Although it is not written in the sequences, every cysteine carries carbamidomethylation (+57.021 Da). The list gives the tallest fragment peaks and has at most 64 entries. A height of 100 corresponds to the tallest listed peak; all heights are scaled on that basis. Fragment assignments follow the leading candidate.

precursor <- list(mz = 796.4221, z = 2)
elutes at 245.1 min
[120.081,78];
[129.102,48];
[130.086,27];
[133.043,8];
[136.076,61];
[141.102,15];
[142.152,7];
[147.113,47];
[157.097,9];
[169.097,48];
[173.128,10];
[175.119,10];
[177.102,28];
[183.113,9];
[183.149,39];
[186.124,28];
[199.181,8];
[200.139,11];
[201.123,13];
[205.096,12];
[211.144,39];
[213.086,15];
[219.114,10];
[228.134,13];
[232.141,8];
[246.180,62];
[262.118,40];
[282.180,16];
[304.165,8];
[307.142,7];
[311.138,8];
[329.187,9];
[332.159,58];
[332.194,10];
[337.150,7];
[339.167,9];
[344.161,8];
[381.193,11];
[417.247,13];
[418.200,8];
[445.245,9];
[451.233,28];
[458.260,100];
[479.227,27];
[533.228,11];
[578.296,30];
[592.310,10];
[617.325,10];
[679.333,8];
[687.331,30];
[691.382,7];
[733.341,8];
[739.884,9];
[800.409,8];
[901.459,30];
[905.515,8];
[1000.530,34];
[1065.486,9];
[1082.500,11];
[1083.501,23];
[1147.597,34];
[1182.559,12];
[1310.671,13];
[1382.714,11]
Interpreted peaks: 120.081 = imm. F; 129.102 = y1-H2O; 130.086 = y1-NH3; 136.076 = imm. Y; 141.102 = PA-CO internal; 147.113 = y1; 169.097 = PA internal; 173.128 = VT-CO internal; 183.113 = VT-H2O internal; 183.149 = a2; 200.139 = IN-CO internal; 201.123 = VT internal; 211.144 = b2; 213.086 = DP internal; 228.134 = IN internal; 246.180 = y2; 282.180 = b3; 311.138 = YF internal; 332.159 = PAY internal; 417.247 = a4; 445.245 = b4; 451.233 = y8++; 458.260 = y4; 479.227 = PAYF internal; 578.296 = PAYFV internal; 592.310 = b5; 687.331 = y6; 691.382 = b6; 739.884 = y13++; 800.409 = y7; 901.459 = y8; 905.515 = b8; 1000.530 = y9; 1147.597 = y10; 1310.671 = y11
Proposed sequence: IPAYFVTINDPDVK
Confidence: firm, 99%
PTMs: none; Formula: C75H114N16O22; Theoretical neutral mass: 1590.8294 Da; Protein: valine--tRNA ligase (TRIADDRAFT_21001, B3RP34); Protein positions: 530-543; Observed mass: 1590.830 Da

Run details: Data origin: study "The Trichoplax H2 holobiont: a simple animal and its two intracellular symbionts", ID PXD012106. Derived from Trichoplax sp. H2. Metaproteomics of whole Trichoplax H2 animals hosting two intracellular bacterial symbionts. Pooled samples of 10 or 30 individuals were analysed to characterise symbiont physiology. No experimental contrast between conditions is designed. Recorded for this sample: material: whole animals. Cleaved with trypsin. MS/MS on Q Exactive, fragmentation by HCD.